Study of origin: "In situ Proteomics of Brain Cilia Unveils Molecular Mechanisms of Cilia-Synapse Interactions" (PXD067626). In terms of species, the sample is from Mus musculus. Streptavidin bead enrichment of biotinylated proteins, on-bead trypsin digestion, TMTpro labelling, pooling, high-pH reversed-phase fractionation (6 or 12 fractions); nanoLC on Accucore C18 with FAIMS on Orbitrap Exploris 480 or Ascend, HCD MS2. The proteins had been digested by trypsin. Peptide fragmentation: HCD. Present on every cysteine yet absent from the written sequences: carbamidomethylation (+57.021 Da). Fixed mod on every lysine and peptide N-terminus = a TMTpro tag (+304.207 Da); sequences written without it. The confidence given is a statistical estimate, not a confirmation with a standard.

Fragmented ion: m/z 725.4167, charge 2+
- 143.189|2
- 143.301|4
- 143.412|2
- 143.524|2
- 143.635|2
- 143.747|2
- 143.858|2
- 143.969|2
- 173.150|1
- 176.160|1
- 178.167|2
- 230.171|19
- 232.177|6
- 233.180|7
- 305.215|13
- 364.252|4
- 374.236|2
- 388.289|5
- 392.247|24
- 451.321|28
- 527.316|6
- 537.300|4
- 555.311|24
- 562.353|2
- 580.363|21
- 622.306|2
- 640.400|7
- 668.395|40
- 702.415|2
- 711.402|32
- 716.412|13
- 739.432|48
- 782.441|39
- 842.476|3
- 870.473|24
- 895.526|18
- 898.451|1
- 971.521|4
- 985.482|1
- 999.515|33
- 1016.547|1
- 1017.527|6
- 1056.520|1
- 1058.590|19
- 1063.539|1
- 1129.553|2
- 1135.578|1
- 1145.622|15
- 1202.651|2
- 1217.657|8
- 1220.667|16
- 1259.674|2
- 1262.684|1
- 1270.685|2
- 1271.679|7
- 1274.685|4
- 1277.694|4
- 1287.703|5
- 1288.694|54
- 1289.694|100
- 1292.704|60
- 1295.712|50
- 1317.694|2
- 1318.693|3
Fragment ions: 451.321 [y1 +K]; 580.363 [y2 +E]; 711.402 [y3 +M]; 782.441 [y4 +A]; 895.526 [y5 +L]; 1058.590 [y6 +Y]; 392.247 [b1 +S]; 555.311 [b2 +Y]; 668.395 [b3 +L]; 739.432 [b4 +A]; 870.473 [b5 +M]; 999.515 [b6 +E]; 562.353 [y2-H2O]; 537.300 [b2-H2O]; 364.252 [a1]; 527.316 [a2]; 640.400 [a3]; 842.476 [a5]; 971.521 [a6]; 716.412 [p-H2O++]; 305.215 [cleaved tag]
Candidate: SYLAMEK (0.99)
Mods: only the fixed ones
Molecular formula: C53[13C]14H110N10[15N]4O18S
Mass error: -0.4 ppm
Matched intensity: 50%
Protein match: Methylcrotonoyl-CoA carboxylase subunit alpha, mitochondrial (Mccc1, Q99MR8)
Location: 102-108
Cleavage: one end was not made by the enzyme
Residues whose order the peaks leave open: none